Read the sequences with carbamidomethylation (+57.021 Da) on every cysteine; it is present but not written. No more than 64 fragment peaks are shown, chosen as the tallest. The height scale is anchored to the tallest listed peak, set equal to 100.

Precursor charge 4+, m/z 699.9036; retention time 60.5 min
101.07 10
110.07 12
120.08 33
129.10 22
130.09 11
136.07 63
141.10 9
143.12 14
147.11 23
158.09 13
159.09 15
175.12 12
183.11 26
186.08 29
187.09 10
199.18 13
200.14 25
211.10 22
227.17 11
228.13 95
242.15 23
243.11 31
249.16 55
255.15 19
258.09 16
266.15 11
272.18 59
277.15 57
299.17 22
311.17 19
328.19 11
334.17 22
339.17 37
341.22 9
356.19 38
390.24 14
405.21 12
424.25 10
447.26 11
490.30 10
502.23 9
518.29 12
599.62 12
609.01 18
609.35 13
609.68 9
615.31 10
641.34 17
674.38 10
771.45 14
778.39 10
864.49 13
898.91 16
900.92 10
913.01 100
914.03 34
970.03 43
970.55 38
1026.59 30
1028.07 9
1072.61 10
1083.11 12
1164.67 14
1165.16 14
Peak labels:
y1 +K 147.11
y6 674.38
y9 +ELR 1072.61
y13^2 771.45
y15^2 +SV 864.49
y16^2 +P 913.01
y16^3 609.01
y17^2 +N 970.03
y18^2 +L 1026.59
y19^2 +L 1083.11
y20^2 +Y 1164.67
b2 +IN 228.13
b3 +A 299.17
b4 +G 356.19
y1-18 129.10
y1-17 130.09
b2-17 211.10
b4-17 339.17
b6-17 615.31
a2 200.14
a4 328.19
int NA-28 158.09
int NA 186.08
int LL-28 199.18
int LL 227.17
int AGI 242.15
int NAG 243.11
int IY-28 249.16
int IY 277.15
int GIY 334.17
int LLN 341.22
int IYL 390.24
int AGIY 405.21
int GIYL 447.26
imm. Y 136.07
Call: INAGIYLLNPSVLDKIELRPTSIEK
Confidence: 99%
Mods: none
Formula: C127H214N32O38
Intensity explained: 66%
Bonds covered: 13 of 24
Residues the ladder does not order: I1-N2, S11-V12, L13-I16, E17-R19, P20-E24

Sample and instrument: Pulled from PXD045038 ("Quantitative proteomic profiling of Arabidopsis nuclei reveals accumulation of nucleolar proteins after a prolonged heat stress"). The sample was sourced from Arabidopsis thaliana. The study asks how heat stress changes the nuclear proteome of Arabidopsis seedlings. Nuclei were isolated from 15-day-old Col-0 seedlings at 22 °C, after 37 °C for 4 h or 24 h, and after 24 h recovery at 22 °C, with three biological replicates each, and analysed by label-free quantification. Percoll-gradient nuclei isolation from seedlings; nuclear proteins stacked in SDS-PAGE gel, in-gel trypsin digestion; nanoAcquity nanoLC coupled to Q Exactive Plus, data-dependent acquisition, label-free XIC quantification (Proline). Experimental condition: strain: Col-0; material: seedling nuclei; time: 15-day-old seedlings; medium: MS medium with 1% sucrose; extract: nuclear protein extract. Proteins were subjected to digestion with trypsin. Instrument | Q Exactive Plus.